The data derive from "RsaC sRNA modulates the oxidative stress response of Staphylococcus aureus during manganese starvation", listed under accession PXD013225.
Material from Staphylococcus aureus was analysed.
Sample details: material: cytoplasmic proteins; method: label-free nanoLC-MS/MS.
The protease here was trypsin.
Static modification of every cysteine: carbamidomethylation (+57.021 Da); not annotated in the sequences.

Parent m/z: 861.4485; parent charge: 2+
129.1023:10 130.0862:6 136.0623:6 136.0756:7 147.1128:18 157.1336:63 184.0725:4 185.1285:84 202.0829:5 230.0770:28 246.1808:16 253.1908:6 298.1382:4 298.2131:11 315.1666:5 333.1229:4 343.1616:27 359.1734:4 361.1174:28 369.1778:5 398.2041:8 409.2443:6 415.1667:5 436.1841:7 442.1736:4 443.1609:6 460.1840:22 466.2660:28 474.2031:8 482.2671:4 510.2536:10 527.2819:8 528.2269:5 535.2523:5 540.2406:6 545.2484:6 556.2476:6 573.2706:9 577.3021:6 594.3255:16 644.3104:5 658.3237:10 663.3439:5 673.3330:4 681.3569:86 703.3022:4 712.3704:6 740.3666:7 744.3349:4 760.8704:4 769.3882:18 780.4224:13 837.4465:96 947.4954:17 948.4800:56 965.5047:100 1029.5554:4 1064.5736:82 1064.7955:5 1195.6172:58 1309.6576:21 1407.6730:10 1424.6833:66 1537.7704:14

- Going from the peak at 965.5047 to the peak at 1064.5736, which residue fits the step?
  Gap: 99.0689 | Match: valine (V) | Residue mass: 99.0684

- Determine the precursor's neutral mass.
  1720.882 Da, calculated as (m/z − 1.00728) × 2.

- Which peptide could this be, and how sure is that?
  ALLN[Deamidated]NMVQGVSQGYVK
Confidence: fairly confident
Other possibilities: none found

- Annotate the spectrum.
  y1 147.1128
y2 246.1808
y3 409.2443
y4 466.2660
y5 594.3255
y6 681.3569
y7 780.4224
y8 837.4465
y9 965.5047
y10 1064.5736
y11 1195.6172
y12 1309.6576
y13 1424.6833
y14 1537.7704
y14++ 769.3882
b2 185.1285
b3 298.2131
b5 527.2819
b6 658.3237
y1-H2O 129.1023
y1-NH3 130.0862
y5-NH3 577.3021
y6-H2O 663.3439
y9-H2O 947.4954
y9-NH3 948.4800
y14-NH3++ 760.8704
b5-NH3 510.2536
b7-NH3 740.3666
a2 157.1336
internal N[Deamidated]N-CO 202.0829
internal N[Deamidated]N 230.0770
internal VSQ 315.1666
internal LN[Deamidated]N 343.1616
internal MVQ 359.1734
internal N[Deamidated]NM 361.1174
internal SQGY 436.1841
internal N[Deamidated]NMV 460.1840
internal LN[Deamidated]NM 474.2031
imm(Y) 136.0756

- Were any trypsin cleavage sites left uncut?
  No missed cleavages.

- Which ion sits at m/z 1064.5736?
  It is y10 at m/z 1064.5736: the last 10 residues (VQGVSQGYVK), charge 1+.